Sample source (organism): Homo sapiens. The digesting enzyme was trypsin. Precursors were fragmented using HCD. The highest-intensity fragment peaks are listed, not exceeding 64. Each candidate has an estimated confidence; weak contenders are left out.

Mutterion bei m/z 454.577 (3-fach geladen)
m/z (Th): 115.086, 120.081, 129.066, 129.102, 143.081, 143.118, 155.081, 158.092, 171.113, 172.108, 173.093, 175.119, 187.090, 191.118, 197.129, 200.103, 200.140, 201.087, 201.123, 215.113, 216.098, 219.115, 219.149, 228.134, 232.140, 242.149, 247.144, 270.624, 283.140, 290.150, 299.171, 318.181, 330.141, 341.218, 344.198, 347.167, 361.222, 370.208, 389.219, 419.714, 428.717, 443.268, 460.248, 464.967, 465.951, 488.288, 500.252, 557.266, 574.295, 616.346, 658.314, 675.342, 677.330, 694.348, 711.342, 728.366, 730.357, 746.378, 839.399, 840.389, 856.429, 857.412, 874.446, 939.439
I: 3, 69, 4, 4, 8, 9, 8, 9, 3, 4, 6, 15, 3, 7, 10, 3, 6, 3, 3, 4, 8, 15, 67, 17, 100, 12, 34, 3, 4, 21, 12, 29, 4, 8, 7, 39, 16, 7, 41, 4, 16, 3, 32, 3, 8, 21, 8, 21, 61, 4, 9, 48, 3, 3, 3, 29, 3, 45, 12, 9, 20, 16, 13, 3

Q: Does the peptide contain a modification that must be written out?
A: No, nothing to report.

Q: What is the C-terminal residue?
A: That is arginine (R).

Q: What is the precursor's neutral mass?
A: It is 1360.709 Da, since (m/z − 1.00728) × 3 gives that value.

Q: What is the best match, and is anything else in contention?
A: VFAAVQATNLDGR
Reliability: almost certain

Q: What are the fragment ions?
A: 175.119 [y1] | 232.140 [y2] | 347.167 [y3] | 460.248 [y4] | 574.295 [y5] | 675.342 [y6] | 746.378 [y7] | 874.446 [y8] | 247.144 [b2] | 318.181 [b3] | 389.219 [b4] | 488.288 [b5] | 616.346 [b6] | 158.092 [y1-NH3] | 215.113 [y2-NH3] | 330.141 [y3-NH3] | 557.266 [y5-NH3] | 658.314 [y6-NH3] | 728.366 [y7-H2O] | 856.429 [y8-H2O] | 857.412 [y8-NH3] | 428.717 [y8-H2O++] | 219.149 [a2] | 361.222 [a4] | 115.086 [int(AA-CO)] | 143.081 [int(AA)] | 143.118 [int(AV-CO)] | 155.081 [int(AT-H2O)] | 171.113 [int(AV)] | 172.108 [int(QA-CO)] | 173.093 [int(AT)] | 200.103 [int(QA)] | 200.140 [int(VQ-CO)] | 216.098 [int(TN)] | 228.134 [int(VQ)] | 242.149 [int(AAV)] | 290.150 [int(FAA)] | 299.171 [int(AVQ)] | 370.208 [int(AAVQ)] | 120.081 [F immonium]

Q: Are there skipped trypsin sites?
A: No missed cleavages.

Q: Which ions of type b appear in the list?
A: b2, b3, b4, b5 and b6.